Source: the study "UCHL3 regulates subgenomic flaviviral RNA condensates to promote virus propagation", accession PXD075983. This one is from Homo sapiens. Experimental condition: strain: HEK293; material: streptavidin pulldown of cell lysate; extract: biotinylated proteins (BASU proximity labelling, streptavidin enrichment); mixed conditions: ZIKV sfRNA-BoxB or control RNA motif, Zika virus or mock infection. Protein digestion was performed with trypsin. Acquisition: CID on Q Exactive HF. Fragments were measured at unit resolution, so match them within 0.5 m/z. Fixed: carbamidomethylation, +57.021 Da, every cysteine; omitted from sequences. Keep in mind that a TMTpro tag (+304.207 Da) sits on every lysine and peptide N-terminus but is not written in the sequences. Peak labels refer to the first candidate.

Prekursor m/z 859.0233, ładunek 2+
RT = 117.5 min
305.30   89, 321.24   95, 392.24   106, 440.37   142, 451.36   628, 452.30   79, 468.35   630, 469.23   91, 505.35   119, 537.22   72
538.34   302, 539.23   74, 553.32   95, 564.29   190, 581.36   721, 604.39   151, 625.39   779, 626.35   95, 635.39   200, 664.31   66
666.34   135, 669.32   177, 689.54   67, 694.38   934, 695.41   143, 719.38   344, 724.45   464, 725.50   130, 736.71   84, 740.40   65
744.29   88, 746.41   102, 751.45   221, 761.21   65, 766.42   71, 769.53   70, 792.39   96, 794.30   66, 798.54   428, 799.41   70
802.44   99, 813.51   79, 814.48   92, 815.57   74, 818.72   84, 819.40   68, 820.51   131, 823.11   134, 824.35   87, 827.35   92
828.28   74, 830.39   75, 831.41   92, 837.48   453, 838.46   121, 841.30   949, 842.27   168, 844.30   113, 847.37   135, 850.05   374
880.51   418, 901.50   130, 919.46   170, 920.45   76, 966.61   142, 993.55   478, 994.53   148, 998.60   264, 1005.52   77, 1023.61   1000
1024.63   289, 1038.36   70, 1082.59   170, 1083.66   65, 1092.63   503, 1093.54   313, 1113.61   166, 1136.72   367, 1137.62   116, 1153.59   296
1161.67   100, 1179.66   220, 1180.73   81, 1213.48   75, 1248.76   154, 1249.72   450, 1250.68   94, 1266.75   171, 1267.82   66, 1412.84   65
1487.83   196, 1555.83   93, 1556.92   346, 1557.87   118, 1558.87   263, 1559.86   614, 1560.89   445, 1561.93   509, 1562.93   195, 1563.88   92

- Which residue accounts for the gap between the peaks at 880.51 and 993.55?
  With a residue mass of 113.08, leucine or isoleucine (L/I) matches the gap of 113.04.

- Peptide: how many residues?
  Residue count: 10.

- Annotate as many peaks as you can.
  y1 451.36
y2 538.34
y3 625.39
y4 724.45
y5 837.48
y6 966.61
y7 1023.61
y8 1136.72
y9 1249.72
b1 468.35
b2 581.36
b3 694.38
b4 751.45
b5 880.51
b6 993.55
b7 1092.63
b8 1179.66
b9 1266.75
y5-H2O 819.40
y5-NH3 820.51
y7-H2O 1005.52
b8-H2O 1161.67
b9-H2O 1248.76
a1 440.37
a2 553.32
precursor-H2O++ 850.05
y1 13C 452.30
b1 13C 469.23
y2 13C 539.23
y3 13C 626.35
b3 13C 695.41
y4 13C 725.50
y5 13C 838.46
b6 13C 994.53
y7 13C 1024.63
b7 13C 1093.54
y8 13C 1137.62
b8 13C 1180.73
y9 13C 1250.68
b9 13C 1267.82

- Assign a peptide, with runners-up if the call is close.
  YLIGELVSSK
Confidence: high

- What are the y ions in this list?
  y1, y2, y3, y4, y5, y6, y7, y8 and y9.

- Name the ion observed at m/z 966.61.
  mz=966.61; ion=y6; description=the last 6 residues (ELVSSK), charge 1+

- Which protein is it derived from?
  Chromosome-associated kinesin KIF4A (KIF4A, O95239), residues 869 to 878; the same sequence is also encoded elsewhere (other genes: 1).

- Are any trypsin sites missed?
  No missed cleavages.